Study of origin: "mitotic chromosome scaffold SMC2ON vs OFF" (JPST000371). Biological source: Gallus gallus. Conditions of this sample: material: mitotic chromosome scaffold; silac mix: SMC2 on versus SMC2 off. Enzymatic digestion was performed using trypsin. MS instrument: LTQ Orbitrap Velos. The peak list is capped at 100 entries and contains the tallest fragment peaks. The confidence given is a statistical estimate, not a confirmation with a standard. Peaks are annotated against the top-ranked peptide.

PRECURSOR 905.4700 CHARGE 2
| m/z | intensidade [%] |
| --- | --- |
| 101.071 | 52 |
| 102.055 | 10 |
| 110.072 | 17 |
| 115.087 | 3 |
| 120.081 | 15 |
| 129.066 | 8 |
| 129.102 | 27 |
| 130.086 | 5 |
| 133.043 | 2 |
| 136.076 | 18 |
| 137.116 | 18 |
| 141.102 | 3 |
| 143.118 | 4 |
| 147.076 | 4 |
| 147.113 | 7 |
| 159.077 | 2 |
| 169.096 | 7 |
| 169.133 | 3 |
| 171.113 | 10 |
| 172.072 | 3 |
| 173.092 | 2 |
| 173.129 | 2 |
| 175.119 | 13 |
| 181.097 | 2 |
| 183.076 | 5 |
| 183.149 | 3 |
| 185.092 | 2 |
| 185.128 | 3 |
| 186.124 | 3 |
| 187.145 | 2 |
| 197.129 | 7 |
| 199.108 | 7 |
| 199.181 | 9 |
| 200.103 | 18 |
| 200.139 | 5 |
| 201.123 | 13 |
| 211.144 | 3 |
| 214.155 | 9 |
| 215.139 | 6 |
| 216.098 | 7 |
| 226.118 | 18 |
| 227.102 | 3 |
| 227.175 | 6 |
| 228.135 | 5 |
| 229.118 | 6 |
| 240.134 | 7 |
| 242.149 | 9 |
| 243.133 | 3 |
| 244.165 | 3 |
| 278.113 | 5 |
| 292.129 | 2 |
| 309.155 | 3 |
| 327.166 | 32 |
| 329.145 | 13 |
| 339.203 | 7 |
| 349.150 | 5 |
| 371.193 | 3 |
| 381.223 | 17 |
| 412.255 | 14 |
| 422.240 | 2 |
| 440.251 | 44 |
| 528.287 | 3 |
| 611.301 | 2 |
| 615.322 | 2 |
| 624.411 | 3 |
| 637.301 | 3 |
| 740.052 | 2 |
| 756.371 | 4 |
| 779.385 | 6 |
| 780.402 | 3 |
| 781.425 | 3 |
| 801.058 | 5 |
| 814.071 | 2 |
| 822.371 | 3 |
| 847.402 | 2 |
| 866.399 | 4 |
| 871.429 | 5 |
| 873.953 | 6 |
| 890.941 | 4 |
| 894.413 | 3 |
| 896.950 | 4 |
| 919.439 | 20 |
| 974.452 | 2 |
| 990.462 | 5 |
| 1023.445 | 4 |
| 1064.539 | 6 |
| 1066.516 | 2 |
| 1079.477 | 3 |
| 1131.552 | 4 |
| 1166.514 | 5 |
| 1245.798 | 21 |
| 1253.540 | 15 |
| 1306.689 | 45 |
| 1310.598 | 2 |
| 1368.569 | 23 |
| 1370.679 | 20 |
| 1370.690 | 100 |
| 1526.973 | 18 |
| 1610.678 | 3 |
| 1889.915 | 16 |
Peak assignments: 381.223 y3+ +PEK[Label:13C(6)15N(2)], 528.287 y4+ +F, 615.322 y5+ +S, 1131.552 y9+, 1370.690 y12+ +PAA, 199.108 b2+ +TP, 327.166 b3+ +Q, 440.251 b4+ +I, 137.116 y1-H2O+, 1306.689 y12-CH4SO+, 181.097 b2-H2O+, 309.155 b3-H2O+, 422.240 b4-H2O+, 171.113 a2+, 412.255 a4+, 896.950 precursor-NH3++, 240.134 int. PAA, 339.203 int. PQI, 101.071 Imm-Q, 102.055 Imm-E, 120.081 Imm-F
Match: TPQIPAAQQM[Oxidation]LSFPEK[Label:13C(6)15N(2)]
How sure: likely, 75%
Other possibilities: something else (unlikely, 25%)
Observed mass: 1808.925 Da